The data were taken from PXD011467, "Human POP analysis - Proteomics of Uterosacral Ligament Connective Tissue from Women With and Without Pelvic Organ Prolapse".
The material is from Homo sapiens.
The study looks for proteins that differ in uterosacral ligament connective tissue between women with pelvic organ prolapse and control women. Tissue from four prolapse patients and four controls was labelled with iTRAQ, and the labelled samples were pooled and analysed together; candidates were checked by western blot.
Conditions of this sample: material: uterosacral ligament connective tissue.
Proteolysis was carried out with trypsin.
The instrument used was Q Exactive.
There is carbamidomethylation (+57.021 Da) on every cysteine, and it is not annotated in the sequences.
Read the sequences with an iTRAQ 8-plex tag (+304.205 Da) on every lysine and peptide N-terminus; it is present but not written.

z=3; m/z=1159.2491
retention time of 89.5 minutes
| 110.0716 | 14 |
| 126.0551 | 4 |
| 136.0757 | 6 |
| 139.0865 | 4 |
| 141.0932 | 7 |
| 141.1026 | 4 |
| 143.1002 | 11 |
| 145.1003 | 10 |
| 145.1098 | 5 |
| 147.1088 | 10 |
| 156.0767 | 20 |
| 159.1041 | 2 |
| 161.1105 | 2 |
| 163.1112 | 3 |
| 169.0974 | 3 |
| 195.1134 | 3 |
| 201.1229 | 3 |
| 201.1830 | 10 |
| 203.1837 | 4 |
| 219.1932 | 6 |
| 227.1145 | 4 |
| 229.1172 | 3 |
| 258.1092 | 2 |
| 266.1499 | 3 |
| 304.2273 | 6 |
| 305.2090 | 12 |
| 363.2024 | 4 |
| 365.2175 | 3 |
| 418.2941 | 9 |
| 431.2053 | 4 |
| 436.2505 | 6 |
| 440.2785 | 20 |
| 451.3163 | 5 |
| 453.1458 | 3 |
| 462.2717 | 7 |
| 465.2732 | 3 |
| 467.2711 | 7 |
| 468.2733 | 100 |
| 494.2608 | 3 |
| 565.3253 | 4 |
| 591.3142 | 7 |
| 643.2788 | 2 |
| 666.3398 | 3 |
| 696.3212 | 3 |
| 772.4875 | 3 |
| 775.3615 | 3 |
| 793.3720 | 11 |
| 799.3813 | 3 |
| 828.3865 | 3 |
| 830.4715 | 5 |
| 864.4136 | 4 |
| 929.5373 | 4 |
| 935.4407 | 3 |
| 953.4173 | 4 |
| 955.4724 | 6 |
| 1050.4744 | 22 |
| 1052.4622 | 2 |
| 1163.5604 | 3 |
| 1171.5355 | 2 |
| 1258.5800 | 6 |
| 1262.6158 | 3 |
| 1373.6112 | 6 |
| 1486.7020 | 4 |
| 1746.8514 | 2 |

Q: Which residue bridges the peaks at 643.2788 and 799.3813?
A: The gap equals 156.1025 and corresponds to arginine (R), which has a residue mass of 156.1011.

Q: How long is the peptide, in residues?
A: The peptide has 30 residues.

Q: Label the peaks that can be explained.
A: y1 = 156.0767, y2 = 227.1145, y4 = 431.2053, y6 = 643.2788, y7 = 799.3813, y9 = 955.4724, y11 = 1171.5355, y12 = 1258.5800, y13 = 1373.6112, y14 = 1486.7020, y16 = 1746.8514, b1 = 468.2733, b2 = 565.3253, b5 = 830.4715, b6 = 929.5373, a1 = 440.2785, int PA-CO = 141.1026, int PA = 169.0974, int PP = 195.1134, int VE-CO = 201.1229, int VE = 229.1172, int DAA = 258.1092, int PPA = 266.1499, int PPPA = 363.2024, int PPAV = 365.2175, int PPPAV = 462.2717, int PPAVE = 494.2608, int PPPAVE = 591.3142, H immonium = 110.0716, Y immonium = 136.0757

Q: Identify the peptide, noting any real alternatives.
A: YPPPAVESDAADIVFLIDSSEGVRPDGFAH
Match confidence: 0.99
Next best: nothing close